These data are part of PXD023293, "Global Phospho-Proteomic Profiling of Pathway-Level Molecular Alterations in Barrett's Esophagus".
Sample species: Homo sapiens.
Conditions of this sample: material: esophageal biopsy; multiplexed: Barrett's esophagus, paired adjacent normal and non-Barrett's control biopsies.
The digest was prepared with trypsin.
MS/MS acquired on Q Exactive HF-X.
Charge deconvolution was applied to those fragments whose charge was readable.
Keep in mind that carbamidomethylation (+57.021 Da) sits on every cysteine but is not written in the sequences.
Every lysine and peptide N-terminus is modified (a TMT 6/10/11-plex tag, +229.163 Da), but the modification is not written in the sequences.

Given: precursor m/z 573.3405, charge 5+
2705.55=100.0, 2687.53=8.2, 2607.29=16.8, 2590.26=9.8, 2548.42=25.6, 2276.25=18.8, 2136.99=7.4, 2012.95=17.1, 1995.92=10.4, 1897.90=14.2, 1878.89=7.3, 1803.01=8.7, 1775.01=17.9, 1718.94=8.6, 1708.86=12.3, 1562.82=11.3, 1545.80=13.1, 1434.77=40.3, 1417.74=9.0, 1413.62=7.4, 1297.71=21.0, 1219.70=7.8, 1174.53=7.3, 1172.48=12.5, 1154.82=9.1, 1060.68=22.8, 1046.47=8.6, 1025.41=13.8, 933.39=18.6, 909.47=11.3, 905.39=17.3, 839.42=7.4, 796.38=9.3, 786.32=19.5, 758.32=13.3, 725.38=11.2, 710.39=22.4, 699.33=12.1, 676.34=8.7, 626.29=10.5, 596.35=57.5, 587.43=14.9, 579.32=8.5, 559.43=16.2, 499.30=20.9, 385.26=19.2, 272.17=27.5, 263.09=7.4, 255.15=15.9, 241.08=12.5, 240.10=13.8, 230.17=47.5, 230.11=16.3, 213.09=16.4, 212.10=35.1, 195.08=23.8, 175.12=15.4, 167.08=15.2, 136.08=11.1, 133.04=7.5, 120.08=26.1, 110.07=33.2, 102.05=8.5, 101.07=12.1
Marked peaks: y5 = 1060.68 | y10 = 1708.86 | y13 +PLK = 2276.25 | b1 +K = 587.43 | b4 +PLK = 1154.82 | b9 = 1803.01 | a1 = 559.43 | a9 = 1775.01 | imm E = 102.05 | imm C(cam) = 133.04 | tag ion = 230.17
Proposed sequence: KPLKPCCACPETKK, 0.60